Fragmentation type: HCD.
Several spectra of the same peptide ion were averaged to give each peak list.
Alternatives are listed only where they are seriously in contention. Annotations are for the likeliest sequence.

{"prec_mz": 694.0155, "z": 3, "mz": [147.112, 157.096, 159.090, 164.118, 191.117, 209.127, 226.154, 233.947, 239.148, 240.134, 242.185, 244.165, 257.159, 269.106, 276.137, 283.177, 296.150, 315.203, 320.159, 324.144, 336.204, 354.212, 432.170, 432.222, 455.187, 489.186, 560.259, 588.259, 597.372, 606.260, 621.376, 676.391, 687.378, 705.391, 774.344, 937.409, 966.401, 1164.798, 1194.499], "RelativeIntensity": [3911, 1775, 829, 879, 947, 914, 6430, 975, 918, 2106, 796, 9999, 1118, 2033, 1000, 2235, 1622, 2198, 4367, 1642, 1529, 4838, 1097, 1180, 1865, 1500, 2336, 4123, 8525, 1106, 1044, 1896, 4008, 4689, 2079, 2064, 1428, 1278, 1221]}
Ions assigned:
147.112 y(1) +K
244.165 y(2) +P
315.203 y(3) +A
597.372 y(6) +PGK
157.096 b(2) +VG
320.159 b(3) +Y
588.259 b(5) +MH
774.344 b(6) +W
937.409 b(7) +Y
226.154 y(2)-H2O
560.259 a(5)
257.159 GKA internal
269.106 MH internal
283.177 PGK internal
296.150 HW-CO internal
324.144 HW internal
354.212 PGKA internal
432.170 YMH internal
455.187 MHW internal
489.186 GYMH internal
606.260 WYQQ internal
159.090 imm. W
Rank 1: VGYMHWYQQK[Hex]PGKAPK
Certainty: 0.98
Chemical formula: C96H142N24O26S
Monoisotopic mass: 2079.0248 Da
Matched intensity: 72%
Backbone bonds with an ion: 9 of 15
Stretches of unproven order: V1-G2, M4-H5, Q8-K10, P11-K13